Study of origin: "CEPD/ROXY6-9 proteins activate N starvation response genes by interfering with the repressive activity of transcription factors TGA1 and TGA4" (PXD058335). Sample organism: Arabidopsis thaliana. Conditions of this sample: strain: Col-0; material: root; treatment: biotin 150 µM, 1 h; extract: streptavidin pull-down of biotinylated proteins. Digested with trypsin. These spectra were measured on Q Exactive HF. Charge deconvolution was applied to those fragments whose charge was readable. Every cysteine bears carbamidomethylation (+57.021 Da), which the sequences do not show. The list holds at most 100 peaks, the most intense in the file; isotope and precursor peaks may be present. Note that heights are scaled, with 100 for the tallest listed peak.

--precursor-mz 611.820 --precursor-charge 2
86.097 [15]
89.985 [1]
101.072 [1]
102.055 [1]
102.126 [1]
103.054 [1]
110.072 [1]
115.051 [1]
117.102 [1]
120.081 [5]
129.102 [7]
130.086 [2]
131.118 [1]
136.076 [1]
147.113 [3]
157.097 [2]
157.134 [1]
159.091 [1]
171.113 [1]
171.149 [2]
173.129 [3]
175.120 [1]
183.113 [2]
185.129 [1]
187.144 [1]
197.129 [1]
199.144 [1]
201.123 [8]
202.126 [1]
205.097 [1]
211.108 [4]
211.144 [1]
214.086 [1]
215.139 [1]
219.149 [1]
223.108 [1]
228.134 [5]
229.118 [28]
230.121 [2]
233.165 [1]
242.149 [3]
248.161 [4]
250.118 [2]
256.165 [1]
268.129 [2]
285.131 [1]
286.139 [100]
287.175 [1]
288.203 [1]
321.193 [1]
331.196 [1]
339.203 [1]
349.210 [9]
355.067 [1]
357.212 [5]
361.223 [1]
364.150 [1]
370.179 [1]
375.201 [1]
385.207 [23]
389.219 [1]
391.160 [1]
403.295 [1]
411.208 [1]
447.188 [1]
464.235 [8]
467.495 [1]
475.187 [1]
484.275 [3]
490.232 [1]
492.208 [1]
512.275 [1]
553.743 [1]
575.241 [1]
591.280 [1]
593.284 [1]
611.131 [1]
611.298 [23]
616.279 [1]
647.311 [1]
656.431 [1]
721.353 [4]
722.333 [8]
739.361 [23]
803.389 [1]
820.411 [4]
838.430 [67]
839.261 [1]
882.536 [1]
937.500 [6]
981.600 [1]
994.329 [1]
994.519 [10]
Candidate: [Formyl]-SLGVVQFDTTK
Probability correct: 0.85
Other contenders: S[Formyl]LGVVQFDTTK 0.05
The doubt is over which residue is modified.
Share of listed intensity explained: 86%; Backbone bonds with an ion: 8 of 10; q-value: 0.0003; Order not fixed by the main ion series: S1-L2, Q6-F7
Fragment matches, taking the likeliest candidate: 147.11 -> y1+; 248.16 -> y2+; 349.21 -> y3+; 464.24 -> y4+; 739.36 -> y6+; 838.43 -> y7+; 937.50 -> y8+; 994.52 -> y9+; 229.12 -> b2+; 286.14 -> b3+; 385.21 -> b4+; 484.28 -> b5+; 129.10 -> y1-H2O+; 130.09 -> y1-NH3+; 331.20 -> y3-H2O+; 721.35 -> y6-H2O+; 722.33 -> y6-NH3+; 820.41 -> y7-H2O+; 411.21 -> y7-NH3++; 211.11 -> b2-H2O+; 268.13 -> b3-H2O+; 201.12 -> a2+; 357.21 -> a4+; 157.10 -> int GV; 171.11 -> int LG; 171.15 -> int VV-CO; 199.14 -> int VV; 228.13 -> int VQ; 256.17 -> int GVV; 364.15 -> int FDT; 375.20 -> int VQF; 391.16 -> int QFD; 490.23 -> int VQFD; 492.21 -> int QFDT; 86.10 -> immonium L/I; 101.07 -> immonium Q; 120.08 -> immonium F; 202.13 -> a2+ isotope; 230.12 -> b2+ isotope